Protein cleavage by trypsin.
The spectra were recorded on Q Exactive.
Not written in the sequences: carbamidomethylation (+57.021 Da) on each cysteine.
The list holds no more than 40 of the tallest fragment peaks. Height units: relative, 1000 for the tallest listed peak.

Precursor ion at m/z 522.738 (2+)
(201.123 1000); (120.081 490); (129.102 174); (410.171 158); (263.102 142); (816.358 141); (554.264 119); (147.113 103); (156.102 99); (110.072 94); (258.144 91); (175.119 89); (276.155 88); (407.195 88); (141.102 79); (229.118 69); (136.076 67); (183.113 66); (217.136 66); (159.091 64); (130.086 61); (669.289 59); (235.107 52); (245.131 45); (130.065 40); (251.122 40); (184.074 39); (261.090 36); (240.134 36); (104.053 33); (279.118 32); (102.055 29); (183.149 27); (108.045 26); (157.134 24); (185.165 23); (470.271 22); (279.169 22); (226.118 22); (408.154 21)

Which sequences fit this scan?
#1 DIFDFMEK (99%)

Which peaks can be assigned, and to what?
a2: 201.123
immonium F: 120.081
y1-H2O: 129.102
internal FDF: 410.171
internal FD: 263.102
y6: 816.358
y4: 554.264
y1: 147.113
y2-H2O: 258.144
y2: 276.155
y3: 407.195
b2: 229.118
y1-NH3: 130.086
y5: 669.289
internal FD-CO: 235.107
internal FM-CO: 251.122
internal ME: 261.090
immonium M: 104.053
internal FM: 279.118
immonium E: 102.055

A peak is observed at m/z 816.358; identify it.
You are looking at y6 at m/z 816.358, which corresponds to the last 6 residues (FDFMEK), charge 1+.

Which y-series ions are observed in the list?
y1, y2, y3, y4, y5 and y6.

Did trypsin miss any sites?
Count: 0.